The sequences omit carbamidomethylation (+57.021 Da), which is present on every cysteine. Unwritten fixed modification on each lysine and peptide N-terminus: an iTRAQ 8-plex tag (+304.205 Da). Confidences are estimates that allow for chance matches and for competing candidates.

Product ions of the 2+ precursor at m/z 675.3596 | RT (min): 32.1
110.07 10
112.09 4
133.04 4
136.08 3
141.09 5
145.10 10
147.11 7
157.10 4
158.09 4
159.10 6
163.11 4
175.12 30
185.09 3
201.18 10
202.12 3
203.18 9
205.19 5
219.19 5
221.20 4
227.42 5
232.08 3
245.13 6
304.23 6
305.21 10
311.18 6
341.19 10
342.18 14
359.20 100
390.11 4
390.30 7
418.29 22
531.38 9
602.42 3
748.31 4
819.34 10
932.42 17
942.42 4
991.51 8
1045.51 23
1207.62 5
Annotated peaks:
y1: 175.12
y3: 359.20
y6: 748.31
y7: 819.34
y8: 932.42
b1: 418.29
b2: 531.38
b3: 602.42
b6: 991.51
y1-NH3: 158.09
y2-NH3: 245.13
y3-H2O: 341.19
y3-NH3: 342.18
a1: 390.30
int(PS-CO): 157.10
int(PS): 185.09
int(AC): 232.08
int(CND): 390.11
imm. R-NH3: 112.09
imm. C(cam): 133.04
Call: ILACNDPSR, high
Theoretical neutral mass: 1348.7076 Da; Precursor mass error: -2.2 ppm; Explained intensity: 66%; Taxon: Capra hircus; Measured neutral mass: 1348.705 Da; Order taken from the database: C4-D6, P7-S8

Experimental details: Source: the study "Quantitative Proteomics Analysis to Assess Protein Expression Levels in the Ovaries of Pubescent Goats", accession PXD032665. Species of origin: Capra hircus. Cleavage enzyme: trypsin. Acquisition instrument: Q Exactive HF.